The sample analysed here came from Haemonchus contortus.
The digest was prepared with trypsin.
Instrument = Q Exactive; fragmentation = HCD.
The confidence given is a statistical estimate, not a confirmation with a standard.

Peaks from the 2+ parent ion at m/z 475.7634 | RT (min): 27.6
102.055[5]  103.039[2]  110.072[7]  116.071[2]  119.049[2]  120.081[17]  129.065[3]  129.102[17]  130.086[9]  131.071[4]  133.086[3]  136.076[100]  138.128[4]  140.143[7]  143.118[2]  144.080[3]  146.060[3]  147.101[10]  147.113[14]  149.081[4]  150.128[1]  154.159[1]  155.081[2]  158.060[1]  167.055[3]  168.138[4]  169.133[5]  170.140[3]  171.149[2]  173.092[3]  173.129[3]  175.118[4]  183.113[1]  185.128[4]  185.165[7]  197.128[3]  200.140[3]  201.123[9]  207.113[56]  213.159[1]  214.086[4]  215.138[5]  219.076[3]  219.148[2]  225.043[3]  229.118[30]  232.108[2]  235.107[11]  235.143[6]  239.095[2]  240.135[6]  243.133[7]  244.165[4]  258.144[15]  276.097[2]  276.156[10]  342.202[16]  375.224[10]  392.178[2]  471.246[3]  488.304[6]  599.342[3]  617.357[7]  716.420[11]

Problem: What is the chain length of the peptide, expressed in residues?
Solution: 8 amino acid residues.

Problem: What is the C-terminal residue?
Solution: K, that is, lysine.

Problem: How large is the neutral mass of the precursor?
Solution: The m/z less the proton mass (1.00728), all multiplied by 2, is 949.512 Da.

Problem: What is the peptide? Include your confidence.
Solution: AYVELVEK, probability 99%

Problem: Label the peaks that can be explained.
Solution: 102.055 [imm. E], 129.102 [y1-H2O+], 130.086 [y1-NH3+], 136.076 [imm. Y], 147.113 [y1+], 185.165 [internal LV-CO], 201.123 [internal VE-CO], 207.113 [a2+], 213.159 [internal LV], 215.138 [internal EL-CO], 229.118 [internal VE], 235.107 [b2+], 243.133 [internal EL], 258.144 [y2-H2O+], 276.156 [y2+], 342.202 [internal VEL], 375.224 [y3+], 392.178 [internal YVE], 471.246 [internal ELVE], 488.304 [y4+], 599.342 [y5-H2O+], 716.420 [y6+]

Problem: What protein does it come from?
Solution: Acyl-CoA-binding protein domain containing protein (A0A7I4XWA7), residues 85 to 92 (other genes whose proteins hold it: 1).